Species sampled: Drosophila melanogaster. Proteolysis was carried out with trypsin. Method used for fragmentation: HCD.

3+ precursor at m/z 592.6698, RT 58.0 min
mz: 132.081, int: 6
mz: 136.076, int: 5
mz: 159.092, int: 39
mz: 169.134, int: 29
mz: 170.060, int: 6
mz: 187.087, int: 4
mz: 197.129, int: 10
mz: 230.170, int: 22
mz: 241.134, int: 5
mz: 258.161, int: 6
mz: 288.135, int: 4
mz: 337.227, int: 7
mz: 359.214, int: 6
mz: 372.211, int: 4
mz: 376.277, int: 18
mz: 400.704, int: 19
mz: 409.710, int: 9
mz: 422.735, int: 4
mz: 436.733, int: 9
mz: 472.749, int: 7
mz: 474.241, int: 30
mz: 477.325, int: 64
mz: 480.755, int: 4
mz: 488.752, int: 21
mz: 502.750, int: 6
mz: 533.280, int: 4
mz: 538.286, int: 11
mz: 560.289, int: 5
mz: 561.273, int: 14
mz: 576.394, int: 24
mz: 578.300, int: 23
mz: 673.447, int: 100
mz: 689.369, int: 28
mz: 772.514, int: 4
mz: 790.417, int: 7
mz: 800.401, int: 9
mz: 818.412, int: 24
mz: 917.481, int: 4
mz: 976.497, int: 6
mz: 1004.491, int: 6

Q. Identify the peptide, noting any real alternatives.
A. EDSK[TMT6plex]EWVPVTK[TMT6plex], probability 99%

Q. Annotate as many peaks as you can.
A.
Imm-W: 159.09
internal VP-CO: 169.13
internal VP: 197.13
intact tag: 230.17
y4++: 337.23
y1: 376.28
b5-H2O++: 400.70
b5++: 409.71
y2: 477.33
b6++: 502.75
y3: 576.39
y4: 673.45
b4: 689.37
y5: 772.51
a5: 790.42
b5-H2O: 800.40
b5: 818.41
a6: 976.50
b6: 1004.49